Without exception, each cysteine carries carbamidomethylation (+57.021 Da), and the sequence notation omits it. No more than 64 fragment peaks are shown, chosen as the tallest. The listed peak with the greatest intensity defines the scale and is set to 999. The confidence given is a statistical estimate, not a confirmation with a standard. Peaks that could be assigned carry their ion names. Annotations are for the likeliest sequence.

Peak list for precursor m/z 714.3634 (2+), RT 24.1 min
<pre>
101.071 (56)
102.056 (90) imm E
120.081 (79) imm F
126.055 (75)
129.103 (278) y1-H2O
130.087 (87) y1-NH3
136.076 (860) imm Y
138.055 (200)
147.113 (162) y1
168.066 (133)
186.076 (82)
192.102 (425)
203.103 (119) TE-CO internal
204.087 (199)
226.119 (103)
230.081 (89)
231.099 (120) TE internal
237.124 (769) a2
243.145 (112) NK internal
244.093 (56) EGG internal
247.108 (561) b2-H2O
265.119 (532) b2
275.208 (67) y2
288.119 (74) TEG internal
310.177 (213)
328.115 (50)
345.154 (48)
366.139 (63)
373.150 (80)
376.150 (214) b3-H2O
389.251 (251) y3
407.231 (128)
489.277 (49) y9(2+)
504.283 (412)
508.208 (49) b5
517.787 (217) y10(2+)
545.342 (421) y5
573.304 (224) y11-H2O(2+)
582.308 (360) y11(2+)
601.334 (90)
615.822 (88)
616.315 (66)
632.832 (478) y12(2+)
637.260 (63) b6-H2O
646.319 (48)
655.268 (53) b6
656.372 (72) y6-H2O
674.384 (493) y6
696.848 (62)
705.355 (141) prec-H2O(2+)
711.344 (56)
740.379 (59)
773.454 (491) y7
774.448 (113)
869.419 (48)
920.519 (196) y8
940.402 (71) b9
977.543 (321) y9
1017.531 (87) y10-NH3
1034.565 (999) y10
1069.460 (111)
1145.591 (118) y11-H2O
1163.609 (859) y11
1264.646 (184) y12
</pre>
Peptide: YTEGGFVEGVNKK (prob. 99%)
Modified residues: none | Chemical formula: C64H98N16O21 | Calculated monoisotopic mass: 1426.7092 Da | Precursor error: +2.1 ppm | Cleavages seen: 12 of 12 | Protein's organism: Homo sapiens | Order not fixed by the main ion series: none

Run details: Species: Homo sapiens. The study asks whether peptides from dietary cow's milk proteins pass into human breast milk. Breast milk from mothers drinking a cup of bovine milk daily was compared, in blinded assays, with milk from mothers on a strict dairy-free diet, using LC-MS/MS peptide identification alongside Western blot and ELISA. Sample conditions: material: breast milk. Dissociation method: HCD.